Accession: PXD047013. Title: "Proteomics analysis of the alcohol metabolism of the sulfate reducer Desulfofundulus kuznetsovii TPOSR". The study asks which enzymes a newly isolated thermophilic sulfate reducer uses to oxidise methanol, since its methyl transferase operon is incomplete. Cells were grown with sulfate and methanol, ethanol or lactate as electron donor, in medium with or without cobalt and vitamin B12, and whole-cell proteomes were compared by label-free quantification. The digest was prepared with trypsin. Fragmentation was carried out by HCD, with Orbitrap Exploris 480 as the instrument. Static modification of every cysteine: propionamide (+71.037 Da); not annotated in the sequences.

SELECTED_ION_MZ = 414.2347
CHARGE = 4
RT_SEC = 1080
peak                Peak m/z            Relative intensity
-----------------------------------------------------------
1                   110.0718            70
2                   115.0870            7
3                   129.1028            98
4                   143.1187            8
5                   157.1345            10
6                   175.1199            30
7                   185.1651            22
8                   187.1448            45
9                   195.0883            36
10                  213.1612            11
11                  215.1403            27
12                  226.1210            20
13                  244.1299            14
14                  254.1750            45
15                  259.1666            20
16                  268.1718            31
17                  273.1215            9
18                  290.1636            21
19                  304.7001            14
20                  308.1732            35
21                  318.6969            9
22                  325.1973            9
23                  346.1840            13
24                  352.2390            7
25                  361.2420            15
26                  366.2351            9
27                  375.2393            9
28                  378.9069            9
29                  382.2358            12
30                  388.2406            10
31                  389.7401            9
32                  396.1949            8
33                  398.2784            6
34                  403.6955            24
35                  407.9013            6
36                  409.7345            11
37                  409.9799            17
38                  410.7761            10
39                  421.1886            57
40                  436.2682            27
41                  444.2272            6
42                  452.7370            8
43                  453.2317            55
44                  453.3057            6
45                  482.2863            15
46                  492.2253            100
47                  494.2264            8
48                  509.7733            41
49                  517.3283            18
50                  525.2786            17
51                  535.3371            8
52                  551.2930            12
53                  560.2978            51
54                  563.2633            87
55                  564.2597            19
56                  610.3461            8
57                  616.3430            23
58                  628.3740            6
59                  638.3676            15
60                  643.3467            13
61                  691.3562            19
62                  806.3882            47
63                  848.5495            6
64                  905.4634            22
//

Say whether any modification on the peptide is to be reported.
None to report.

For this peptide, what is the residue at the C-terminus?
The residue is arginine (R).

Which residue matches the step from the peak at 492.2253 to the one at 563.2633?
The residue matching the gap of 71.0380 is alanine (A), residue mass 71.0371.

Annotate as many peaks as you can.
y1 +R (175.1199); y3 +MD (421.1886); y4 +A (492.2253); y5 +A (563.2633); y6 +K (691.3562); y6 2+ (346.1840); y7 +D (806.3882); y7 2+ (403.6955); y8 +V (905.4634); y8 2+ (453.2317); y9 2+ +L (509.7733); y10 2+ +T (560.2978); b2 +HG (195.0883); b3 +L (308.1732); b4 +K (436.2682); b5 +V (535.3371); b5 2+ (268.1718); b6 2+ +T (318.6969); b7 2+ +L (375.2393); b9 2+ +VD (482.2863); b11 3+ +KA (388.2406); y2-NH3 (273.1215); y8-H2O 2+ (444.2272); y10-H2O 2+ (551.2930); b3-H2O (290.1636); b5-H2O (517.3283); b5-H2O 2+ (259.1666); b7-H2O 2+ (366.2351); prec-H2O 4+ (409.7345); prec-NH3 4+ (409.9799); int(LV-CO) (185.1651); int(TL-CO) (187.1448); int(LV) (213.1612); int(TL) (215.1403); int(DK) (244.1299); int(GLKV) (398.2784); imm. H (110.0718)

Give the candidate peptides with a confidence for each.
HGLKVTLVDKAAMDR
ID confidence: very high, 99%